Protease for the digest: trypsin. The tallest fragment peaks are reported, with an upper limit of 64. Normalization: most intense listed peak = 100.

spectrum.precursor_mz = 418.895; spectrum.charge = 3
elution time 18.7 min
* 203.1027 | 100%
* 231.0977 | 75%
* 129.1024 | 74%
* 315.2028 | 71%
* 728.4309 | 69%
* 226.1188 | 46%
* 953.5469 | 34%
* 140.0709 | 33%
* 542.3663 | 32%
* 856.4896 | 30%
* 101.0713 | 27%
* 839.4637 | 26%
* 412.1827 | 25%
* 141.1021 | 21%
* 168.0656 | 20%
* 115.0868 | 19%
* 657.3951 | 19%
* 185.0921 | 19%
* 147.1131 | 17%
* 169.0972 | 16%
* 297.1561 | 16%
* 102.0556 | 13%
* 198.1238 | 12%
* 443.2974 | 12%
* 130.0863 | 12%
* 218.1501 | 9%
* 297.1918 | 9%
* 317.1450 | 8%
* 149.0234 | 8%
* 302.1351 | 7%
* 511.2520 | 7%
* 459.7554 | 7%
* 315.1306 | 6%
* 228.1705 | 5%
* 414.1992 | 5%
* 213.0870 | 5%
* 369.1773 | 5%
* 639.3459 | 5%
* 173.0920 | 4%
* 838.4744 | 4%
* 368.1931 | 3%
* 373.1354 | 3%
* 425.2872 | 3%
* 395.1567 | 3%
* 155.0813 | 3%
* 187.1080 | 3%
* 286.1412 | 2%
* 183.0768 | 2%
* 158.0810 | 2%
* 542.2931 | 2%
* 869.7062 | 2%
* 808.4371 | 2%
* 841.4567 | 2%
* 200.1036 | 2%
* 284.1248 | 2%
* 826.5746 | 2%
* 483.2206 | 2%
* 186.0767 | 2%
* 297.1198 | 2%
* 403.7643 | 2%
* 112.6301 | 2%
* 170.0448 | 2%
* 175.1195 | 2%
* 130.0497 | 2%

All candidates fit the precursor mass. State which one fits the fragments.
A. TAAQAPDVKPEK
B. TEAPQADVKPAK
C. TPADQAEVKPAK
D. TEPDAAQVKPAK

It is B, TEAPQADVKPAK.

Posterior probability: 99%
Labelled peaks:
101.0713,imm. Q
102.0556,imm. E
129.1024,y1-18
130.0863,y1-17
141.1021,AP-28 internal
147.1131,y1
169.0972,AP internal
198.1238,PQ-28 internal
200.1036,QA internal
203.1027,a2
213.0870,b2-18
218.1501,y2
226.1188,PQ internal
228.1705,VK internal
231.0977,b2
284.1248,b3-18
286.1412,ADV internal
297.1561,APQ internal
297.1918,y3-18
302.1351,b3
315.1306,QAD internal
315.2028,y3
368.1931,APQA internal
412.1827,PQAD internal
414.1992,QADV internal
425.2872,y4-18
443.2974,y4
511.2520,PQADV internal
542.3663,y5
639.3459,PQADVK internal
657.3951,y6
728.4309,y7
838.4744,y8-18
839.4637,y8-17
856.4896,y8
953.5469,y9